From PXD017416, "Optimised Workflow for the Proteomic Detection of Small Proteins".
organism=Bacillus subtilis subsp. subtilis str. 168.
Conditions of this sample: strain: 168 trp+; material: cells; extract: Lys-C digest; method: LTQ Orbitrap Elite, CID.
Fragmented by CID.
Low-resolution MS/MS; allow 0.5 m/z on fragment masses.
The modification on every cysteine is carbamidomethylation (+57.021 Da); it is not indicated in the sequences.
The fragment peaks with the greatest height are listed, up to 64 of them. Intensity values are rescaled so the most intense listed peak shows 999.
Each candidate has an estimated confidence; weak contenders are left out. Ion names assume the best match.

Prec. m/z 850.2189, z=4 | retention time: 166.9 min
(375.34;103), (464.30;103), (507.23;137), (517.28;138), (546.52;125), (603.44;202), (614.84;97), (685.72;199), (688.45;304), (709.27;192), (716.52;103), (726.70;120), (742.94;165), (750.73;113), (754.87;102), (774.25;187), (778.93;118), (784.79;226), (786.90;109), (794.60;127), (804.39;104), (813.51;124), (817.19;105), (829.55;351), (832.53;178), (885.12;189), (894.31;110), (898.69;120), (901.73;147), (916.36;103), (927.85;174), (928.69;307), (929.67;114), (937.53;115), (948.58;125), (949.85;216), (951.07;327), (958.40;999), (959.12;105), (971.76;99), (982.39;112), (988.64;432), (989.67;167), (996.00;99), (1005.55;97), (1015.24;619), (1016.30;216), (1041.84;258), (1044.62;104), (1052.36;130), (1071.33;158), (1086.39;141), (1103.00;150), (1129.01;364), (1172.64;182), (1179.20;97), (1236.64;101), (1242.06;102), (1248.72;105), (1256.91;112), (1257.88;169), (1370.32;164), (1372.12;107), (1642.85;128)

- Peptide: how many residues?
  Peptide length = 31 residues.

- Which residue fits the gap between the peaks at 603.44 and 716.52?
  A residue mass of 113.08, that of leucine or isoleucine (L/I), matches the observed gap of 113.08.

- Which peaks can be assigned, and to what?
  375.34 y3 +VEK, 546.52 y4 +K[+43.0058], 688.45 y6 +AA, 988.64 y9 +GNE, 1172.64 y11 +AI, 778.93 y15(2+), 958.40 y18(2+) +END, 1071.33 y20(2+) +IL, 1129.01 y21(2+) +D, 1179.20 y22(2+) +T, 1642.85 y30(2+), 603.44 b5, 716.52 b6 +L, 829.55 b7 +L, 928.69 b8 +V, 1041.84 b9 +I, 1257.88 b11 +TD, 929.67 b8 M+1, 989.67 y9 M+1

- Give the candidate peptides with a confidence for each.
    NLDLFLLVITDILENDSLALAIGNEAAK[+43.0058]VEK 90%